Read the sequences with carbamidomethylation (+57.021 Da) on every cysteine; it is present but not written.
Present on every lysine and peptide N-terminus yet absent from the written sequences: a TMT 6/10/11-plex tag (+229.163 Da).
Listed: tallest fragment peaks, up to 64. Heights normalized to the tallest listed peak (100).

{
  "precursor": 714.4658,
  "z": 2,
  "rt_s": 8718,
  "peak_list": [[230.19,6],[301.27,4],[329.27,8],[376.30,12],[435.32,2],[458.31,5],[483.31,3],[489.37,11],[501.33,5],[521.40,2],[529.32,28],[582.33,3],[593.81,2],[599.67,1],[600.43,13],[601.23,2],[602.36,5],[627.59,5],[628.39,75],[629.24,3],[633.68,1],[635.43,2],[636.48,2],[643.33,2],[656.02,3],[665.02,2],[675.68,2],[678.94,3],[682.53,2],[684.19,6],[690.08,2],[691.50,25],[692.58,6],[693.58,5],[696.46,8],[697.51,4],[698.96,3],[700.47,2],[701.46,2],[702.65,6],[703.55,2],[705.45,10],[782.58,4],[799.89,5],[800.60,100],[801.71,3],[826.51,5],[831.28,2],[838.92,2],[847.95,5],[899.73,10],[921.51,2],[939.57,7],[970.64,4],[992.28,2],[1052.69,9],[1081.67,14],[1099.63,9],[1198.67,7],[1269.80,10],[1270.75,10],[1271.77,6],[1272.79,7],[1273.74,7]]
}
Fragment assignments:
301.27 a1
329.27 b1
376.30 y1
458.31 b2
489.37 y2
501.33 a3
529.32 b3
600.43 a4
602.36 y3
628.39 b4
629.24 b4 isotope
705.45 precursor-H2O 2+
782.58 y5-H2O
800.60 y5
801.71 y5 isotope
826.51 b6
899.73 y6
921.51 b7-H2O
939.57 b7
970.64 y7
1052.69 b8
1081.67 y8-H2O
1099.63 y8
Peptide call: VT(fo)AVPTLLK
Conf.: 90%
Mods: formylation on T2
Theoretical neutral mass: 1426.9165 Da
Precursor error: +0.4 ppm
Matched intensity: 66%
Backbone bonds with an ion: 7 of 8
Protein match: Thioredoxin domain-containing protein 17 (TXNDC17, Q9BRA2)

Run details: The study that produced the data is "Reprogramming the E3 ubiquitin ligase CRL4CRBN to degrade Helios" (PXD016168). The analysed material came from Homo sapiens. Conditions of this sample: run type: fraction series; strain: Jurkat; material: cells; health: T-cell acute lymphoblastic leukemia cell line; time: 4 hours; tmt channels: vehicle (DMSO) x3, ALV1 1 µM, ALV2 1 µM; fraction: 2. Protein digestion was performed with trypsin. Run on Orbitrap Fusion Lumos, fragmented with CID. The fragment scans are low resolution (about ±0.5 m/z).